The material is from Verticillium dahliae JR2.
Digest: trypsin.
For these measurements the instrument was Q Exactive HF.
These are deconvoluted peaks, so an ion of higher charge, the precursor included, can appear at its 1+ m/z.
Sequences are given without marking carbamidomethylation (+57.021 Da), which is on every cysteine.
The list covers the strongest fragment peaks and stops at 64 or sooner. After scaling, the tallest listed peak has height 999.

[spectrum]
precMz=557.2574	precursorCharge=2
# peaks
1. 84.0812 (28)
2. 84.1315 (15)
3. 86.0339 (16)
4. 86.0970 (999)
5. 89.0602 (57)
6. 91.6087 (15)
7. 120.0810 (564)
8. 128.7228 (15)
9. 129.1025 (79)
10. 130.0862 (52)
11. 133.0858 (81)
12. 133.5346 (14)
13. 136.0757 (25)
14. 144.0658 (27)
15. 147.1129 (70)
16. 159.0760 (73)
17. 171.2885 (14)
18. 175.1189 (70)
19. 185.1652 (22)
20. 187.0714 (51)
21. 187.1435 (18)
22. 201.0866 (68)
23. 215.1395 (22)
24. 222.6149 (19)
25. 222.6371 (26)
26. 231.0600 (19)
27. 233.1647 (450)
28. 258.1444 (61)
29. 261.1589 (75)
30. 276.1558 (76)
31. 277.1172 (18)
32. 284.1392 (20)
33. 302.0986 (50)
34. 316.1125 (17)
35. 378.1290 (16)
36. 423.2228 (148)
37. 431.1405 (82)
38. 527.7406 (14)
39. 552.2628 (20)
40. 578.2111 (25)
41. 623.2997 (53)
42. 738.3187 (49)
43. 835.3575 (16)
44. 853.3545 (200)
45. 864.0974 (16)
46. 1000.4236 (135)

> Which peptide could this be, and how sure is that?
IFDDAEFEK - almost certain

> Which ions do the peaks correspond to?
147.1129 y1; 276.1558 y2; 423.2228 y3; 552.2628 y4; 623.2997 y5; 738.3187 y6; 853.3545 y7; 1000.4236 y8; 261.1589 b2; 129.1025 y1-H2O; 130.0862 y1-NH3; 258.1444 y2-H2O; 835.3575 y7-H2O; 233.1647 a2; 159.0760 int(DA-CO); 187.0714 int(DA); 201.0866 int(AE); 231.0600 int(DD); 277.1172 int(EF); 302.0986 int(DDA); 316.1125 int(DAE); 378.1290 int(FDD); 431.1405 int(DDAE); 84.0812 K-NH3 immonium; 86.0970 L/I immonium; 120.0810 F immonium

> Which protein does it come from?
Saccharopine dehydrogenase [NAD(+), L-lysine-forming] (BJF96_g688, A0AA44WRS4), residues 69 to 77 (not unique: other genes encoding it, 1).

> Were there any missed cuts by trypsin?
Missed cleavages: none.

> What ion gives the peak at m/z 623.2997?
The m/z 623.2997 peak is y5, meaning the last 5 residues (AEFEK), charge 1+.

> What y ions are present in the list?
y1, y2, y3, y4, y5, y6, y7 and y8.